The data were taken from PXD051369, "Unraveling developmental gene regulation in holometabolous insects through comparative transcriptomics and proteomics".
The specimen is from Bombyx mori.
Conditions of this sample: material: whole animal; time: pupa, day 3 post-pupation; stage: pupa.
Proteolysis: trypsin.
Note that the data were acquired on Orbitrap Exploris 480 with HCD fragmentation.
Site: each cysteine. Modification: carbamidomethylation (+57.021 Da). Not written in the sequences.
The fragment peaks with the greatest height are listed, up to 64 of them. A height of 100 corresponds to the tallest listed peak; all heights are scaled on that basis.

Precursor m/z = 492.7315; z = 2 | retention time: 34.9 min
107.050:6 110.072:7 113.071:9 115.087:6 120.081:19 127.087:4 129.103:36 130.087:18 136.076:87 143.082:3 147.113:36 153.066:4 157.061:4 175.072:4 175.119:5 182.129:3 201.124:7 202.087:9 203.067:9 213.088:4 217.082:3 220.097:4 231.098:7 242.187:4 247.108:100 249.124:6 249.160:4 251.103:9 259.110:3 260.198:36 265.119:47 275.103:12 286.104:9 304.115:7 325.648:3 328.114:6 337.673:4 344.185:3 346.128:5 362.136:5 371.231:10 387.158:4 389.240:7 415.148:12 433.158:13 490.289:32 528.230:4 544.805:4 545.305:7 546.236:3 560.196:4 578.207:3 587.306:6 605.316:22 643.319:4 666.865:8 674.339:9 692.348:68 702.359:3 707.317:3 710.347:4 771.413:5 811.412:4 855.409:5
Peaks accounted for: y(1) +K (147.113), y(2) +L (260.198), y(3) +E (389.240), y(4) +T (490.289), y(5) +D (605.316), y(6) +S (692.348), y(7) +Y (855.409), y(1)-H2O (129.103), y(1)-NH3 (130.087), y(2)-H2O (242.187), y(3)-H2O (371.231), y(5)-H2O (587.306), y(6)-H2O (674.339), y(6)-H2O++ (337.673), b(2)-H2O (275.103), b(3)-H2O (362.136), b(5)-H2O (578.207), a(2) (265.119), int(SD-CO) (175.072), int(SD) (203.067), int(TE-H2O) (213.088), int(DT) (217.082), int(TE) (231.098), int(YS) (251.103), int(SDT-H2O) (286.104), int(SDT) (304.115), int(DTE-H2O) (328.114), int(TEL) (344.185), int(DTE) (346.128), int(SDTE) (433.158), imm. Y (136.076)
Interpretation: EYSDTELK, 0.99
Monoisotopic mass: 983.4448 Da
Cleavages seen: 7 of 7
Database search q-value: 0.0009
Protein's organism: Bombyx mori
Observed mass: 983.448 Da
Residues the ladder does not order: none